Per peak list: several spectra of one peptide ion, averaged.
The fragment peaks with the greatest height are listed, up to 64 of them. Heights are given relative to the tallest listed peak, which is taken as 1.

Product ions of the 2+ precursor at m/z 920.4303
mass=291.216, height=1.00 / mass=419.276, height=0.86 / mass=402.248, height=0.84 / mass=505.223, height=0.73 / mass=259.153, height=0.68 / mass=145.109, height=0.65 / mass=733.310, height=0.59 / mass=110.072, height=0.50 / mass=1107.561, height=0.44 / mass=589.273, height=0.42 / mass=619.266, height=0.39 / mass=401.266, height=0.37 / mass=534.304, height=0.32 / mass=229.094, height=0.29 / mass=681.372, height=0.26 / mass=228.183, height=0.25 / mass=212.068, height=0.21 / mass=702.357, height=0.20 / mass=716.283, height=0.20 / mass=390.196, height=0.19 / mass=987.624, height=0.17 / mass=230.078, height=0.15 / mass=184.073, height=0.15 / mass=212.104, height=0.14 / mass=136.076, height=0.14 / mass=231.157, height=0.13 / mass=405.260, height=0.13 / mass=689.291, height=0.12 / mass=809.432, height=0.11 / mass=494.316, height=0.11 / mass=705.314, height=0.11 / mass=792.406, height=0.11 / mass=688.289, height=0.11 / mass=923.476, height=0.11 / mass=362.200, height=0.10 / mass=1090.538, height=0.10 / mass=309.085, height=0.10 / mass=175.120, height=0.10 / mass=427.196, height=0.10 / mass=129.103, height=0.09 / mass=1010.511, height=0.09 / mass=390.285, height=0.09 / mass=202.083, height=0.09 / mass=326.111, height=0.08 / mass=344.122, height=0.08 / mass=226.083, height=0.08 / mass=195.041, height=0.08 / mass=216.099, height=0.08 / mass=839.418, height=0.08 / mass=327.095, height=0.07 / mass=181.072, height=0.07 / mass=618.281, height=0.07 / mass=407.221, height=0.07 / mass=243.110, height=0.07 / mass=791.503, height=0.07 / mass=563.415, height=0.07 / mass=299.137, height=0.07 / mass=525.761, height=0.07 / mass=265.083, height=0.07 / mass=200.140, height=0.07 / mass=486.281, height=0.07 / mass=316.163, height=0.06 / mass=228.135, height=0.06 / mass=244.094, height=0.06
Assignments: {"y(1)": 291.216, "y(2)": 419.276, "y(3)": 534.304, "y(4)": 681.372, "y(5)": 809.432, "y(6)": 923.476, "y(7)": 1010.511, "y(8)": 1107.561, "b(1)": 259.153, "b(2)": 390.196, "b(3)": 505.223, "b(4)": 619.266, "b(5)": 733.310, "y(2)-H2O": 401.266, "y(2)-NH3": 402.248, "y(5)-NH3": 792.406, "y(8)-NH3": 1090.538, "b(5)-NH3": 716.283, "a(1)": 231.157, "a(2)": 362.200, "a(5)": 705.314, "SN-H2O internal": 184.073, "SN internal": 202.083, "NP internal": 212.104, "DQ-CO internal": 216.099, "NN internal": 229.094, "DN internal": 230.078, "NQ internal": 243.110, "DQ internal": 244.094, "NPS internal": 299.137, "DNN internal": 344.122, "PSNQ internal": 427.196, "PSNQFD internal": 689.291, "intact tag": 145.109}
Proposed peptides: {"[iTRAQ4plex]-NMDNNPSNQFDQK[iTRAQ4plex]": 0.99}
Mods: an iTRAQ 4-plex tag on the N-terminus and an iTRAQ 4-plex tag on K13; Calculated monoisotopic mass: 1838.8461 Da; Share of listed intensity explained: 72%

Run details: The sample comes from Plasmodium falciparum. Fragmentation type: HCD.